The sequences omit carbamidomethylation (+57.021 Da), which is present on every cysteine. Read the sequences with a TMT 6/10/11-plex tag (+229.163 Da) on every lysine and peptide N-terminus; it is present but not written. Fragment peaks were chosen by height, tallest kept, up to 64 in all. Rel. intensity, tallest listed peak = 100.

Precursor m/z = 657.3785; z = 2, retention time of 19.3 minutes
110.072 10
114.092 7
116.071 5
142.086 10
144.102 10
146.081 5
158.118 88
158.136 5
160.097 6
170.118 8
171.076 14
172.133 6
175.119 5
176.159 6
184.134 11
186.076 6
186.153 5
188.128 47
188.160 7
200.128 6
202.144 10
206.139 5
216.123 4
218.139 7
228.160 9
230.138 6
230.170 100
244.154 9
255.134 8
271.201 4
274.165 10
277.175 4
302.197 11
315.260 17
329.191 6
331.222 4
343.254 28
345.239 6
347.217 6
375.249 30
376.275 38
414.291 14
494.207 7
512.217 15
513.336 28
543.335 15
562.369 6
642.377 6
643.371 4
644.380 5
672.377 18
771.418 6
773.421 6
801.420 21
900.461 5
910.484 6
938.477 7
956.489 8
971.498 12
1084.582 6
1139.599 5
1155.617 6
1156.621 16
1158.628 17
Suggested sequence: LAEEEHK, 99%
Mods: only the fixed ones | Monoisotopic mass: 1312.7393 Da | Precursor error: +2.4 ppm | Cleavages seen: 6 of 6 | From protein: Peptidyl-prolyl cis-trans isomerase FKBP4 (Fkbp4, P30416) | Neutral mass: 1312.742 Da
Fragment assignments:
110.072 10 imm(H)
114.092 7 ?
116.071 5 ?
142.086 10 ?
144.102 10 ?
146.081 5 ?
158.118 88 ?
158.136 5 ?
160.097 6 ?
170.118 8 ?
171.076 14 ?
172.133 6 ?
175.119 5 ?
176.159 6 ?
184.134 11 ?
186.076 6 ?
186.153 5 ?
188.128 47 ?
188.160 7 ?
200.128 6 ?
202.144 10 ?
206.139 5 ?
216.123 4 ?
218.139 7 ?
228.160 9 ?
230.138 6 ?
230.170 100 whole tag
244.154 9 ?
255.134 8 ?
271.201 4 ?
274.165 10 ?
277.175 4 ?
302.197 11 ?
315.260 17 a1
329.191 6 ?
331.222 4 ?
343.254 28 b1
345.239 6 ?
347.217 6 ?
375.249 30 ?
376.275 38 y1
414.291 14 b2
494.207 7 ?
512.217 15 ?
513.336 28 y2
543.335 15 b3
562.369 6 ?
642.377 6 y3
643.371 4 ?
644.380 5 a4
672.377 18 b4
771.418 6 y4
773.421 6 a5
801.420 21 b5
900.461 5 y5
910.484 6 a6
938.477 7 b6
956.489 8 ?
971.498 12 y6
1084.582 6 ?
1139.599 5 ?
1155.617 6 ?
1156.621 16 ?
1158.628 17 ?

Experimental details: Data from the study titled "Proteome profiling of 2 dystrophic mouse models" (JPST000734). Species: Mus musculus. Conditions of this sample: strain: C57BL/6 background; material: tibialis anterior muscle; health: mixed: healthy and Duchenne muscular dystrophy models; multiplexed genotypes: wild type, mdx, mdx52 (3 mice each); fraction: IEF fraction 66. The protease used was trypsin. Instrument: Q Exactive (fragmentation by HCD).